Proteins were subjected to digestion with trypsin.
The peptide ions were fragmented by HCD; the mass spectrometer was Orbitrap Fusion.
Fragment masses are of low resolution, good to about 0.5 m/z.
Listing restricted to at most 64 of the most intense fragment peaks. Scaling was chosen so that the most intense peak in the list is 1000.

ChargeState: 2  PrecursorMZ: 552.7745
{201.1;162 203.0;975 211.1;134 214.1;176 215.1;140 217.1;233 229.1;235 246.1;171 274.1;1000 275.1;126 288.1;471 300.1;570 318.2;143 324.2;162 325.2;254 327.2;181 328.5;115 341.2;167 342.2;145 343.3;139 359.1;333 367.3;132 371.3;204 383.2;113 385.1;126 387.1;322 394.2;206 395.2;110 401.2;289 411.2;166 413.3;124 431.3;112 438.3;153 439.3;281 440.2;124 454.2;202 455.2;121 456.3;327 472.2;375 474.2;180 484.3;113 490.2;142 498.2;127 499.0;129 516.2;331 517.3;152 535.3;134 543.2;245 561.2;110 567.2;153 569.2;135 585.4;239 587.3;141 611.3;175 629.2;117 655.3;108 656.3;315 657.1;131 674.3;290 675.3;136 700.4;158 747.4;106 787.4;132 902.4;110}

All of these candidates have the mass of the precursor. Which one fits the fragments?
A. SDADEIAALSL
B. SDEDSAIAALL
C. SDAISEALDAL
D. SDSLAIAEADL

C, sequence SDAISEALDAL. Series b and y, matched ions: 5 for A, 3 for B, 9 for C and 6 for D.

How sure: almost certain
Annotated peaks: b3 (274.1), b2 or y2 (203.0), y3-H2O (300.1), a4 (359.1), b4 (387.1), b7-H2O (656.3), b7 (674.3), b5 (474.2), a3 (246.1), y3 (318.2), b7 isotope (675.3), b8 (787.4), b7-H2O isotope (657.1), y4 (431.3), y9 or b9 (902.4)